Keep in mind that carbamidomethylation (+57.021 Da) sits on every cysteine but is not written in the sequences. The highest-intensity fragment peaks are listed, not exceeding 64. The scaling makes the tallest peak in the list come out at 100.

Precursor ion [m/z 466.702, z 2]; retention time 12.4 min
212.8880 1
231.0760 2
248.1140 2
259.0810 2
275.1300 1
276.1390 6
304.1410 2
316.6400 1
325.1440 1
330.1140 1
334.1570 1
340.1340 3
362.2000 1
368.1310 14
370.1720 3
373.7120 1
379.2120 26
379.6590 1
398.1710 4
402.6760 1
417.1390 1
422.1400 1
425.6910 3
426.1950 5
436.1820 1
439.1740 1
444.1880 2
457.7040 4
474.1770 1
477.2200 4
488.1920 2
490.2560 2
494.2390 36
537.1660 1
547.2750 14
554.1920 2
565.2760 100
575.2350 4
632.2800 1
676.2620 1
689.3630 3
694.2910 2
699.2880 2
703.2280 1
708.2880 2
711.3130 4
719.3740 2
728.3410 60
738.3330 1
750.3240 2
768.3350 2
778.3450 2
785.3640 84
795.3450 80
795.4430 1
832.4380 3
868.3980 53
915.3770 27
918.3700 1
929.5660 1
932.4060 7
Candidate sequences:
1. M(ox)GYADGFR (confidence 0.99)
PTMs: oxidation on M1; Share of listed intensity explained: 55%; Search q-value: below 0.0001; Neutral mass: 931.389 Da
Peak labels: 379.2120 = y3, 494.2390 = y4, 565.2760 = y5, 728.3410 = y6, 785.3640 = y7, 368.1310 = b3, 554.1920 = b5, 711.3130 = y6-17, 768.3350 = y7-17, 694.2910 = b7-64, 340.1340 = a3

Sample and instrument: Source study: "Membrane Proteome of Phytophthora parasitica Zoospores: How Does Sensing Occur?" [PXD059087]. Sample source (organism): Phytophthora nicotianae. Sample conditions: material: zoospore flagella membrane fraction; time: zoospore stage; medium: V8 liquid medium, then 2% water agar for 7 days, zoospores released in water; extract: membrane-enriched (Mem-PER), SDS-PAGE gel band in-gel tryptic digest. Enzymatic digestion was performed using trypsin. MS used: timsTOF Pro.